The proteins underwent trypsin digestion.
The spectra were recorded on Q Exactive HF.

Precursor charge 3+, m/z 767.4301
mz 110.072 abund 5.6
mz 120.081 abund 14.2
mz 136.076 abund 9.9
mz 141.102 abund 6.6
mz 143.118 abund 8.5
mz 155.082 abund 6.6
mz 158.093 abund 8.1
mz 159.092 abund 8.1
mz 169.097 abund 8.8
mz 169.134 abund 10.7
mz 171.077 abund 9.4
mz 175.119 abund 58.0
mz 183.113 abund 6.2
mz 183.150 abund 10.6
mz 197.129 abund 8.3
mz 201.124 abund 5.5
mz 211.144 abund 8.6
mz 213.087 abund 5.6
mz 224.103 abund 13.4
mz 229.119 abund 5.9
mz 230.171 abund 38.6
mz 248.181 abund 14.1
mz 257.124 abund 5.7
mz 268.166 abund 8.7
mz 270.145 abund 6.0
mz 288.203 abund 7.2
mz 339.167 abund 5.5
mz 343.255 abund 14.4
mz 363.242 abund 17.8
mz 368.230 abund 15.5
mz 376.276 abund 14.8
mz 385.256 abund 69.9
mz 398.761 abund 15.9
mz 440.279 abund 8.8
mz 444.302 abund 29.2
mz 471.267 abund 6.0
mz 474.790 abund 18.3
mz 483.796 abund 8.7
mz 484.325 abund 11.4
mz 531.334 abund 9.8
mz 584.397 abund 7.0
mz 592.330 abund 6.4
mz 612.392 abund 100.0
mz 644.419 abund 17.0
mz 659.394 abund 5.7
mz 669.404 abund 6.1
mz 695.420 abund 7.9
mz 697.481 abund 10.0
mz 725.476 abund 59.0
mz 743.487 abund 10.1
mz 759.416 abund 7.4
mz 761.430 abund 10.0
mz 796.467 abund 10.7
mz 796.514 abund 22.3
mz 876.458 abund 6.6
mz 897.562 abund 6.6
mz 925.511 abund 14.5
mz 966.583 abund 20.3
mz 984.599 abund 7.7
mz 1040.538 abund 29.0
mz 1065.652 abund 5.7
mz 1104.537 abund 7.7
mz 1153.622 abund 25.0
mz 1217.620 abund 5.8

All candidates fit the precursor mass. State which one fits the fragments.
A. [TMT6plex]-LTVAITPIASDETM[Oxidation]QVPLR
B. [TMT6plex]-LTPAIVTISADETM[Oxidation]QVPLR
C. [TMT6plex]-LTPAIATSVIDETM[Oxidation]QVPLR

Answer C: [TMT6plex]-LTPAIATSVIDETM[Oxidation]QVPLR.

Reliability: very high
Fragment ions:
141.10: int. PA-CO
158.09: y1-NH3
169.10: int. PA
169.13: int. VP-CO
175.12: y1
183.15: int. PL-CO
197.13: int. VP
201.12: int. ID-CO
211.14: int. PL
229.12: int. ID
230.17: intact tag
270.15: int. TPA
288.20: y2
343.26: b1
368.23: y3-NH3
385.26: y3
444.30: b2
484.33: y4
584.40: a4
612.39: b4
695.42: y6-CH4SO
697.48: a5
725.48: b5
759.42: y6
761.43: precursor-H2O+++
796.47: y7-CH4SO
796.51: b6
897.56: b7
925.51: y8-CH4SO
966.58: b8-H2O
984.60: b8
1040.54: y9-CH4SO
1065.65: b9-H2O
1104.54: y9
1153.62: y10-CH4SO
1217.62: y10